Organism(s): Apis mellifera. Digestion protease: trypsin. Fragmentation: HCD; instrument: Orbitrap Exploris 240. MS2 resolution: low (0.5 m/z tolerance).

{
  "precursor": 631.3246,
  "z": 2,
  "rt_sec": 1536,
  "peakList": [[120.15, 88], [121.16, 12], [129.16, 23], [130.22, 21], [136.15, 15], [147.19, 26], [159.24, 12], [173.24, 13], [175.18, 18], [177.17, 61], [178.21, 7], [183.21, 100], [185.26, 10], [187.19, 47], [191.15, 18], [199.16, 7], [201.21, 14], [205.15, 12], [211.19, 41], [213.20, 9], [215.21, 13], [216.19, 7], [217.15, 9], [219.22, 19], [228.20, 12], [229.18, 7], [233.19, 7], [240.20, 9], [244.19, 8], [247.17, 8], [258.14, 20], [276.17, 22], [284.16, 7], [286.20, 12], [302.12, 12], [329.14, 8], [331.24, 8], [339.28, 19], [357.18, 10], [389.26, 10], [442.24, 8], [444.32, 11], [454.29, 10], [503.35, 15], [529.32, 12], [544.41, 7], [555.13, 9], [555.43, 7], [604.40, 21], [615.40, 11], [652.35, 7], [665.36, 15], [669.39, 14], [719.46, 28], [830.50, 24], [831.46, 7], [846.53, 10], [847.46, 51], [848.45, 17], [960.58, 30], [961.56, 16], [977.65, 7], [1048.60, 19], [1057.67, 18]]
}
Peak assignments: 120.15 immonium F, 177.17 a2, 847.46 y7, 187.19 b2-H2O, 960.58 y8, 719.46 y6, 147.19 y1, 830.50 y7-NH3, 129.16 y1-H2O, 276.17 y2, 604.40 y5, 1057.67 y9, 848.45 y7 iso1, 961.56 y8 iso1, 503.35 y4, 205.15 b2, 529.32 y9++, 302.12 b3, 389.26 y3, 831.46 y7-NH3 iso1, 284.16 b3-H2O
Interpretation: GFPLQDTNIEK 99%
Modified residues: none
Chemical formula: C56H88N14O19
Theoretical neutral mass: 1260.6350 Da
Mass error: -0.3 ppm
Explained intensity: 47%
Cleavages seen: 9 of 10
Species: Apis mellifera
Residues whose order the peaks leave open: G1-F2